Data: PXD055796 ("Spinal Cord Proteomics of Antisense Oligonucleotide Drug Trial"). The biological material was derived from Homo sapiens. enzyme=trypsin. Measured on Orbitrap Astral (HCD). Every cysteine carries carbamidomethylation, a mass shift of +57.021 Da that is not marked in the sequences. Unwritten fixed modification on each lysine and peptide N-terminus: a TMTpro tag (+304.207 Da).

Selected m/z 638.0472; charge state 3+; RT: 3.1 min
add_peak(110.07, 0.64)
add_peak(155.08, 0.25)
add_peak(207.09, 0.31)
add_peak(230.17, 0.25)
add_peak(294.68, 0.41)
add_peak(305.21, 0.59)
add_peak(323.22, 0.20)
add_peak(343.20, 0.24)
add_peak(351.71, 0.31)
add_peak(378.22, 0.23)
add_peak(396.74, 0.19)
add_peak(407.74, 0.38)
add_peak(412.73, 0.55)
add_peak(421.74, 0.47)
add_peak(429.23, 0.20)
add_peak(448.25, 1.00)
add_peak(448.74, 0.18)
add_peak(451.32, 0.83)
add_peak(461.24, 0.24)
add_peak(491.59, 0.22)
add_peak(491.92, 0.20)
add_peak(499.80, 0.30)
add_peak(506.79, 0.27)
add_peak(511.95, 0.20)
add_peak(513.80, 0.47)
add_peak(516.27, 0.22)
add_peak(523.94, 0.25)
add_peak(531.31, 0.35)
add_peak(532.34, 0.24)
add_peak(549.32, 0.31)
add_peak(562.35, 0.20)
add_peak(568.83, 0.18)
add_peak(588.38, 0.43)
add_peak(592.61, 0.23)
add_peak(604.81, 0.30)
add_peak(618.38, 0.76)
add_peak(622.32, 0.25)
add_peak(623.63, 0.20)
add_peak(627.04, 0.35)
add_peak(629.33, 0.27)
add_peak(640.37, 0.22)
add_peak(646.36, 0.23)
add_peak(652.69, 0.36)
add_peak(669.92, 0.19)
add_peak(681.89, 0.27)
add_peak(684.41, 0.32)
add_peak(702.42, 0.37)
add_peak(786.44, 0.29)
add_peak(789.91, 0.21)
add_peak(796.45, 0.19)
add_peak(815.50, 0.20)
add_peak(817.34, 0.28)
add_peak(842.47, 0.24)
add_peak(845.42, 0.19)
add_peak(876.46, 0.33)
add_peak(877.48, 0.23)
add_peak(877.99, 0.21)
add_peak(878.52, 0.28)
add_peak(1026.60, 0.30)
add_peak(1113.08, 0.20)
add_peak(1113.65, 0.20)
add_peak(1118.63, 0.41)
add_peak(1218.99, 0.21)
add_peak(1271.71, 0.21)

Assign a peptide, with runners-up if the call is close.
ALEHSALAINHK (99%)

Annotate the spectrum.
110.07 -> imm(H); 305.21 -> intact tag; 343.20 -> y3-NH3 2+; 351.71 -> y3 2+; 378.22 -> b4 2+; 412.73 -> b5-H2O 2+; 421.74 -> b5 2+; 448.25 -> b6-H2O 2+; 451.32 -> y1; 513.80 -> b7 2+; 549.32 -> b8 2+; 588.38 -> y2; 618.38 -> b3; 684.41 -> y3-H2O; 702.42 -> y3; 815.50 -> y4; 842.47 -> b5

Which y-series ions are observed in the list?
y1, y2, y3 and y4.